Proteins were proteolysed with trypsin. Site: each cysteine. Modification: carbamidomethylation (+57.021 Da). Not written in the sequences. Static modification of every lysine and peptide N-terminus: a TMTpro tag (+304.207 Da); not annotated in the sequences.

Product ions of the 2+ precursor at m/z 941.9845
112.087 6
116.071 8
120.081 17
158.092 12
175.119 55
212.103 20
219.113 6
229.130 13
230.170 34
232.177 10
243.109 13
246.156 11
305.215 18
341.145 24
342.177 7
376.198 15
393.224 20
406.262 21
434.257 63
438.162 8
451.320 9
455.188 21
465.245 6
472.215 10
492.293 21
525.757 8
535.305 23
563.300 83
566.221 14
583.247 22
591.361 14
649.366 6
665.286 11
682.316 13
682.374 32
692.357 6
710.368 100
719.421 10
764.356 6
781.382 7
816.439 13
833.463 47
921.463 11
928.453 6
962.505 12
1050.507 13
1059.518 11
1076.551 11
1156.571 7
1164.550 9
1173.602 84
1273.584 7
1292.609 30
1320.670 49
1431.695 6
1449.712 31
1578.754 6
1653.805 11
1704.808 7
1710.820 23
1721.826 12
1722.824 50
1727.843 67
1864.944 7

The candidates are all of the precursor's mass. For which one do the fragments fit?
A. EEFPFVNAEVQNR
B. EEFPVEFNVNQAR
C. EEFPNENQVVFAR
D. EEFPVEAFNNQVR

Option C, EEFPNENQVVFAR.

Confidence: high
Interpreted peaks:
mz,ion
112.09,immonium R-NH3
120.08,immonium F
158.09,y1-NH3+
175.12,y1+
212.10,int(PN)
219.11,int(FA)
229.13,y2-NH3+
243.11,int(NQ)
246.16,y2+
305.22,whole tag
341.15,int(PNE)
342.18,int(NQV)
376.20,y3-NH3+
393.22,y3+
406.26,a1+
434.26,b1+
455.19,int(PNEN)
492.29,y4+
535.31,a2+
563.30,b2+
583.25,int(PNENQ)
591.36,y5+
682.32,int(PNENQV)
682.37,a3+
692.36,b3-H2O+
710.37,b3+
719.42,y6+
816.44,y7-NH3+
833.46,y7+
921.46,b5+
962.51,y8+
1050.51,b6+
1059.52,y9-NH3+
1076.55,y9+
1156.57,y10-NH3+
1164.55,b7+
1173.60,y10+
1292.61,b8+
1320.67,y11+
1431.70,y12-H2O+
1449.71,y12+